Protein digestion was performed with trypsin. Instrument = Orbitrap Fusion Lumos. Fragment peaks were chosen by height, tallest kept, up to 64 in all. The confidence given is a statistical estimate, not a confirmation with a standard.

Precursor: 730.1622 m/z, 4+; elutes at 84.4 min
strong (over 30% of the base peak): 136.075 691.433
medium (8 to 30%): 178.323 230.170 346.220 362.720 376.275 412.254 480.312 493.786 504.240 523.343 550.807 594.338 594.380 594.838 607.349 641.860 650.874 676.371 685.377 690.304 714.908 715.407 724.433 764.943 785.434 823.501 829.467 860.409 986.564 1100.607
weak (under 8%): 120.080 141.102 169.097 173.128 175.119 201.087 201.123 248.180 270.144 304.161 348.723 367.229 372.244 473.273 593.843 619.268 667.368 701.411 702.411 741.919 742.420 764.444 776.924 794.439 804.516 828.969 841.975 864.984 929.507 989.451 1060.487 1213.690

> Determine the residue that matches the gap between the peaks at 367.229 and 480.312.
The separation is 113.083, consistent with leucine or isoleucine (L/I) at residue mass 113.084.

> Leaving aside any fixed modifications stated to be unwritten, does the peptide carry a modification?
Yes. Reportable: a TMT 6/10/11-plex tag on the N-terminus and a TMT 6/10/11-plex tag on K21.

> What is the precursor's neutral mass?
From (m/z − 1.00728) × 4 we get 2916.620 Da.

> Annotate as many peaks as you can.
691.433 = y_4, 136.075 = Imm-Y, 550.807 = b_7^2, 523.343 = y_2, 607.349 = b_8^2, 785.434 = b_12-H2O^2, 480.312 = b_2, 594.380 = y_3, 376.275 = y_1, 346.220 = y_4^2, 823.501 = b_5, 230.170 = whole tag, 685.377 = b_10-H2O^2, 412.254 = b_5^2, 641.860 = b_9-H2O^2, 724.433 = b_4, 362.720 = b_4^2, 1100.607 = b_7, 493.786 = b_6^2, 986.564 = b_6, 367.229 = b_1, 794.439 = b_12^2, 141.102 = int. PA-CO, 169.097 = int. PA, 742.420 = b_11-H2O^2 13C, 804.516 = y_5, 120.080 = Imm-F, 201.123 = int. LS, 1213.690 = b_8, 741.919 = b_11-H2O^2, 841.975 = b_13-H2O^2, 173.128 = int. LS-CO

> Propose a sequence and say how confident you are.
[TMT6plex]-HLPFVYNLSSISIYSYLPAFK[TMT6plex] [very high, 99%]

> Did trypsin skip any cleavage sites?
No site was missed.

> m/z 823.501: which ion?
You are looking at b_5 at m/z 823.501, which corresponds to the first 5 residues (HLPFV), charge 1+.

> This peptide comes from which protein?
Glycogenin-1 (Gyg1, Q9R062), residues 182 to 202.

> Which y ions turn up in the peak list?
y1, y2, y3, y4 and y5.